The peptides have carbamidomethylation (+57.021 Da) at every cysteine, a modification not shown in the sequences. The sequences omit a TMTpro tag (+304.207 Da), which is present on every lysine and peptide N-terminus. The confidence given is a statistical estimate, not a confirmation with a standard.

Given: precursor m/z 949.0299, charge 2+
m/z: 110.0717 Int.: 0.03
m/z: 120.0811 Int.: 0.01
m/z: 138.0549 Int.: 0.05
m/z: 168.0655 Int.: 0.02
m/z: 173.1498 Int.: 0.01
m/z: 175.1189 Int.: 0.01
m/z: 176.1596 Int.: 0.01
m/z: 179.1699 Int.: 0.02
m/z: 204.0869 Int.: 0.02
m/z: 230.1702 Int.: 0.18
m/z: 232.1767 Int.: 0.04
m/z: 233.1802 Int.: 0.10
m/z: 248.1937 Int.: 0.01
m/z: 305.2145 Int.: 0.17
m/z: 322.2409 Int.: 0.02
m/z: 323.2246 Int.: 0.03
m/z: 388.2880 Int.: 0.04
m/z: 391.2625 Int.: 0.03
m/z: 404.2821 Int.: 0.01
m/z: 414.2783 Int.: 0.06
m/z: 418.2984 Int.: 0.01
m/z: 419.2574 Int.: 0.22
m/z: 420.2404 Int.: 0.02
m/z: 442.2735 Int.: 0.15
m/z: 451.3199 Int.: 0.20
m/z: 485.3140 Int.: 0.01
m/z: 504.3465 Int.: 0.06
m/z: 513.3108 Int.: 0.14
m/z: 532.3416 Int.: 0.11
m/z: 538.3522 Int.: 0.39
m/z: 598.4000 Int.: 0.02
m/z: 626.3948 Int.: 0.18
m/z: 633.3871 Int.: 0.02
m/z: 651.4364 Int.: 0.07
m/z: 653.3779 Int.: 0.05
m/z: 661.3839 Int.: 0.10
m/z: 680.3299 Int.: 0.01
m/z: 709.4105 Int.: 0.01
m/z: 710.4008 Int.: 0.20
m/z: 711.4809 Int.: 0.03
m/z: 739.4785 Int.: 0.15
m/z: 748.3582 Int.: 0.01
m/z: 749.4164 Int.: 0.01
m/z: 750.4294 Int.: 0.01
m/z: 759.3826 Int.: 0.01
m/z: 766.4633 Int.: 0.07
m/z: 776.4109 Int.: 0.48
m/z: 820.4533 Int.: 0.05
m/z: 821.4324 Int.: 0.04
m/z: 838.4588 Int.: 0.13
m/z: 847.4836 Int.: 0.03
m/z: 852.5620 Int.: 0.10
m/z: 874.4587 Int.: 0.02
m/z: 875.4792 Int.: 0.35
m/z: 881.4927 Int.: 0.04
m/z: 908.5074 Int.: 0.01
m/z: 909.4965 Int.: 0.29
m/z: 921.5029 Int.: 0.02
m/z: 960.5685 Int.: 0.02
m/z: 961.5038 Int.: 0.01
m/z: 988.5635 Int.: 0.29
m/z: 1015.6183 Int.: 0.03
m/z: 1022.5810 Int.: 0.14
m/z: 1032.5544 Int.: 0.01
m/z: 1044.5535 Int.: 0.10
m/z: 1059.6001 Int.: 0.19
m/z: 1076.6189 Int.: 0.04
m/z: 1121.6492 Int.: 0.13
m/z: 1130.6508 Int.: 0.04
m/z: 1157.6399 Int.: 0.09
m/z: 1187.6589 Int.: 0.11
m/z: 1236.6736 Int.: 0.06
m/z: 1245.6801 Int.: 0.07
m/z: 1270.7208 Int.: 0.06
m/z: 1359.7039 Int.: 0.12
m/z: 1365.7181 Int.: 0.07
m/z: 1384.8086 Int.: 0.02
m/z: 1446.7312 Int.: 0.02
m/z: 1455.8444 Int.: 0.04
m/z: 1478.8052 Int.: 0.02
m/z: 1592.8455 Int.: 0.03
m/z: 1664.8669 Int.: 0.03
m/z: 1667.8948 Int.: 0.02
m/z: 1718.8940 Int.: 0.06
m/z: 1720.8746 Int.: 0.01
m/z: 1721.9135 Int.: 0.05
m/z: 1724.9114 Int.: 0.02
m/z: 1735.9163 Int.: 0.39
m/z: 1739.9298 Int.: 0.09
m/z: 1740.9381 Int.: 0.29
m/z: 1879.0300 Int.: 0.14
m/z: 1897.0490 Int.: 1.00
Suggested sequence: NIEDVIAQGN[+0.9840]SK
Chance of being right: 99%
Runners-up: -
Elemental formula: C69[13C]14H139N17[15N]4O28 | Calculated monoisotopic mass: 1896.0450 Da | Precursor mass error: +0.2 ppm | Bonds covered: 11 of 11 | Precursor neutral mass: 1896.045 Da
Fragment annotation: 305.2145 [tag ion]; 391.2625 [a1]; 419.2574 [b1]; 451.3199 [y1]; 504.3465 [a2]; 532.3416 [b2]; 538.3522 [y2]; 633.3871 [a3]; 653.3779 [y3]; 661.3839 [b3]; 710.4008 [y4]; 759.3826 [b4-NH3]; 776.4109 [b4]; 820.4533 [y5-H2O]; 821.4324 [y5-NH3]; 838.4588 [y5]; 847.4836 [a5]; 875.4792 [b5]; 909.4965 [y6]; 960.5685 [a6]; 988.5635 [b6]; 1022.5810 [y7]; 1059.6001 [b7]; 1121.6492 [y8]; 1187.6589 [b8]; 1236.6736 [y9]; 1359.7039 [b10]; 1365.7181 [y10]; 1446.7312 [b11]; 1478.8052 [y11]; 1897.0490 [precursor]

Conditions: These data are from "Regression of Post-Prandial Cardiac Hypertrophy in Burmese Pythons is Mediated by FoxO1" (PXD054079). The sample is from Python bivittatus. The study asks how post-prandial cardiac hypertrophy in Burmese pythons regresses during fasting after a meal. Python ventricular tissue from several feeding timepoints (2 pythons per timepoint, 2 preparations per ventricle) was profiled by TMT-based proteomics alongside transcriptomics, and FoxO1 function was tested in cultured cardiomyocytes treated with post-fed python plasma. Sample conditions: material: heart ventricle tissue; mixed: pooled feeding timepoints (TMT multiplex). Cleavage enzyme: trypsin. The instrument in this experiment was Q Exactive HF-X. Fragment peaks have been charge-reduced to 1+ wherever their charge could be determined.